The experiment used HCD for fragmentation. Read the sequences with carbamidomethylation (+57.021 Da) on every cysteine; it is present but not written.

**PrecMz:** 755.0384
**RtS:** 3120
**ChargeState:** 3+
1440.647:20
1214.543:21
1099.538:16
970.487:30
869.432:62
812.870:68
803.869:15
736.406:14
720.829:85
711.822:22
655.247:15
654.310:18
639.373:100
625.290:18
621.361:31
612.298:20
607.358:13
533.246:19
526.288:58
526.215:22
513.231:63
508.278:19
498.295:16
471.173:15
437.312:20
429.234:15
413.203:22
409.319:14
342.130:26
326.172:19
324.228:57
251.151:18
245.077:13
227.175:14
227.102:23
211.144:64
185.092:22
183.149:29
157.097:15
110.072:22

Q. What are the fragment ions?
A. 110.072 -> immonium H, 157.097 -> internal PS-CO, 183.149 -> internal PL-CO, 185.092 -> internal PS, 211.144 -> internal PL, 227.102 -> internal PE, 227.175 -> internal LL, 245.077 -> y2-H2O, 251.151 -> internal HL, 324.228 -> internal PLL, 326.172 -> internal DPL, 342.130 -> internal PED, 413.203 -> b4, 471.173 -> internal PEDE, 498.295 -> a5, 508.278 -> b5-H2O, 513.231 -> y4, 526.215 -> internal PSPED, 526.288 -> b5, 612.298 -> y5, 621.361 -> b6-H2O, 639.373 -> b6, 711.822 -> y13-H2O^2+, 720.829 -> y13^2+, 803.869 -> y15-H2O^2+, 812.870 -> y15^2+, 869.432 -> y8, 970.487 -> y9, 1099.538 -> y10, 1214.543 -> y11, 1440.647 -> y13

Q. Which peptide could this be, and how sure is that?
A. LSDPLLPSPEDETGSLVHLED (prob. 99%)